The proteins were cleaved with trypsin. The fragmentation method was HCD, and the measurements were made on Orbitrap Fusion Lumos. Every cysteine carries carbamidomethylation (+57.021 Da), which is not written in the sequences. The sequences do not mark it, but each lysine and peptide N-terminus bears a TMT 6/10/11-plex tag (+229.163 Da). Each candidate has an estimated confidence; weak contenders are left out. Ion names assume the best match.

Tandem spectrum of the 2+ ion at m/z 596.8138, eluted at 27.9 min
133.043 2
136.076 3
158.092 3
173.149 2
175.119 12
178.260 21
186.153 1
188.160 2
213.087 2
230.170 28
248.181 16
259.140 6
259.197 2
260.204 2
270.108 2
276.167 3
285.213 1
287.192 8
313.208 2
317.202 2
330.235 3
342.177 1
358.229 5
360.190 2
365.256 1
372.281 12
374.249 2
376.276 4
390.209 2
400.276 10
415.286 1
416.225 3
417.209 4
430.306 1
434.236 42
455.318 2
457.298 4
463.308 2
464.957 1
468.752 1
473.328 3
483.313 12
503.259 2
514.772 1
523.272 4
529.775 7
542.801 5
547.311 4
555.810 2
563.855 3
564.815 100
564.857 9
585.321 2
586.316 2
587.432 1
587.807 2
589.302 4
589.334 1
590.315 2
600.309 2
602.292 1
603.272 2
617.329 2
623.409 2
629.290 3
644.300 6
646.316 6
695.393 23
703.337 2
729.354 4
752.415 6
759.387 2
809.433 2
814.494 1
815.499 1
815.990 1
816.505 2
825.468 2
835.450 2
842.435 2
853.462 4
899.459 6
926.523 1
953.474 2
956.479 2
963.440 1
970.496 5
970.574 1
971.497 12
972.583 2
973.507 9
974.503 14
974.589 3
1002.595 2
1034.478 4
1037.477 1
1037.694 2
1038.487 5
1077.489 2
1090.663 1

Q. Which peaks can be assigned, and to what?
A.
parent-64^2	564.815
y4	434.236
intact tag	230.170
b5-64	695.393
y1	175.119
b3-64	483.313
a2	372.281
b2	400.276
b1	287.192
y6	646.316
y2-17	259.140
b6-64	752.415
y7-64	729.354
b3	547.311
b7-64	853.462
y4-17	417.209
y4-18	416.225
y1-17	158.092
y2	276.167
y6-17	629.290
y8-64	842.435
b5	759.387
a1	259.197
int. PDG	270.108
y3-17	360.190
parent-18^2	587.807

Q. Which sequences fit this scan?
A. GLM(ox)PDGTTR
Conf.: 99%